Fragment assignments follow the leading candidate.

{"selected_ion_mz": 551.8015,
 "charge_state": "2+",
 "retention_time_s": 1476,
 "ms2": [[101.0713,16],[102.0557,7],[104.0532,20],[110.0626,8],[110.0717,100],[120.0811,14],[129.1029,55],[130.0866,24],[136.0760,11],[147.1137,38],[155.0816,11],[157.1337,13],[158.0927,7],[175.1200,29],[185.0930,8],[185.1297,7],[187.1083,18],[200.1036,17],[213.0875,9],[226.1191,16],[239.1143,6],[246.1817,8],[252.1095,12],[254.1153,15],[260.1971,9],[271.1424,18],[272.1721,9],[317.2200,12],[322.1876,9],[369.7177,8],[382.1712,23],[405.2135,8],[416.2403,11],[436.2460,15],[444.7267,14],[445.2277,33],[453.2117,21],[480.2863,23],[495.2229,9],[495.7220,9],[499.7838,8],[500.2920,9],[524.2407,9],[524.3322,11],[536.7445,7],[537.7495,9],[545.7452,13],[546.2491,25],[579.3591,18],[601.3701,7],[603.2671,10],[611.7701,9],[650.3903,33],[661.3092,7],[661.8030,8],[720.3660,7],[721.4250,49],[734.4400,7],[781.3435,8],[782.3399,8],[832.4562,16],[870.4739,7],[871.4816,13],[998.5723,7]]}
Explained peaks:
y1: 147.1137
y2: 246.1817
y3: 317.2200
y4: 480.2863
y5: 579.3591
y6: 650.3903
y7: 721.4250
b3: 254.1153
b4: 382.1712
b5: 453.2117
b6: 524.2407
y1-H2O: 129.1029
y1-NH3: 130.0866
y8-NH3: 832.4562
a2: 155.0816
a3: 226.1191
int. AAQ: 271.1424
int. AAVY: 405.2135
Q immonium: 101.0713
Y immonium: 136.0760
Suggested sequence: (pyro)-QAAQAAVYAVK
Assignment confidence: 0.99
Modified residues: cyclisation to pyroglutamate on the N-terminus; Monoisotopic mass: 1101.5819 Da; Mass error: +6.0 ppm; Share of listed intensity explained: 42%; Backbone bonds with an ion: 8 of 10; Protein match: Iron-containing alcohol dehydrogenase (GFC01_10190, A0A6N7IR89); Neutral mass: 1101.588 Da; Order taken from the database: Q1-A3

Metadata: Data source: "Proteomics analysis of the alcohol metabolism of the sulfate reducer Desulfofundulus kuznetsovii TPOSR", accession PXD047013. Origin (species): Desulfofundulus sp. TPOSR. The sample: strain: TPOSR (DSM 110707); genome: GCF_011393055.1; material: cells; treatment: lactate (20 mM) as electron donor; time: mid-exponential phase. Proteins were subjected to digestion with trypsin. Precursors were fragmented using HCD; instrument: Orbitrap Exploris 480.